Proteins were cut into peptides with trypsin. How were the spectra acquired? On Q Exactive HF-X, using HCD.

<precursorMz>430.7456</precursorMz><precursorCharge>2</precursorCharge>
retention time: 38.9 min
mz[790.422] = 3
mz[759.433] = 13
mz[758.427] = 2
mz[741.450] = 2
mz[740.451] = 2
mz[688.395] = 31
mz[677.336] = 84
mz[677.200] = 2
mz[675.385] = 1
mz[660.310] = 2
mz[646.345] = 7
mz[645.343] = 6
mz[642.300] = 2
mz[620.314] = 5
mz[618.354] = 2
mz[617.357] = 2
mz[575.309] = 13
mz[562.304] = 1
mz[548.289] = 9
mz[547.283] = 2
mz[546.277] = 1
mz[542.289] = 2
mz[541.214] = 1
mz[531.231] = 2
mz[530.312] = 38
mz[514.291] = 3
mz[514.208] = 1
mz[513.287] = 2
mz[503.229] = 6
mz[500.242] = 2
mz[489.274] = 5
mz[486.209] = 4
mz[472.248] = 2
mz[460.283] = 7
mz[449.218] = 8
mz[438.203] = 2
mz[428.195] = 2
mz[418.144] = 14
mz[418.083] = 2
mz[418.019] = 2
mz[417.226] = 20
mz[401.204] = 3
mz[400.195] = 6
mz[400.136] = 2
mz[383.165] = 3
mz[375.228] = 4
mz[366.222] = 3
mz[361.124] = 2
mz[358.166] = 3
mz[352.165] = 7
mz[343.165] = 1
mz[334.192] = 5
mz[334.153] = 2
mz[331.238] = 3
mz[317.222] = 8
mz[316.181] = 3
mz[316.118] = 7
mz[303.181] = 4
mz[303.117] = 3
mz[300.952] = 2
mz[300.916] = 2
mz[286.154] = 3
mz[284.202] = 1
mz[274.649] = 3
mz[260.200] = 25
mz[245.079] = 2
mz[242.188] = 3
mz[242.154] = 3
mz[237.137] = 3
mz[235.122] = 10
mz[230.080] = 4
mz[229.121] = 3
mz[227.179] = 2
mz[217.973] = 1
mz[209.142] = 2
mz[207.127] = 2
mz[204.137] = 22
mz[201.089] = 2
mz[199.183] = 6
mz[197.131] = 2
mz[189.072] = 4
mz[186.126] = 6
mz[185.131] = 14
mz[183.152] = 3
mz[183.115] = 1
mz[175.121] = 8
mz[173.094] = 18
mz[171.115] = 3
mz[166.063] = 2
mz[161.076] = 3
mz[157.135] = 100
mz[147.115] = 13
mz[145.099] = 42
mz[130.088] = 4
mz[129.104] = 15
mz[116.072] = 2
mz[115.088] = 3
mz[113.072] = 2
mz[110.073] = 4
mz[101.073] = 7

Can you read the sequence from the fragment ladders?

At charge 2+, a precursor m/z of 430.7456 gives a neutral mass of 859.477 Da.

y series read C-terminus first; origin at water plus a proton (19.018):
y1 147.115: +128.097 = K
y2 260.200: +113.085 = L/I
y3 331.238: +71.038 = A
y4 460.283: +129.045 = E
y5 575.309: +115.026 = D
y6 688.395: +113.086 = L/I
y7 759.433: +71.038 = A
Step from the final y ion to the whole peptide (MH+): 101.05 = T

With a proton (1.007) as the starting point, the b ladder from the N-terminus reads:
b2 173.094: +172.087 = tentatively A + T, order unknown
b4 401.204: +228.110 = tentatively D + L/I, or E + V, or M + P, order unknown

Sequence matched: TALDEALK (theoretical mass 859.465 Da). The mass differences alone cannot distinguish L from I.

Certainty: 99%
Interpreted peaks: 145.099 [a2], 688.395 [y6], 260.200 [y2], 173.094 [b2], 129.104 [y1-H2O], 147.115 [y1], 575.309 [y5], 759.433 [y7], 316.118 [int DEA], 460.283 [y4], 130.088 [y1-NH3], 331.238 [y3], 401.204 [b4], 358.166 [int LDE], 242.188 [y2-H2O]
Probably co-isolated: AIGMNDLK, charge 2, m/z 431.23; its peaks: 185.131 [b2], 242.154 [b3], 375.228 [y3], 489.274 [y4], 620.314 [y5], 677.336 [y6], 790.422 [y7]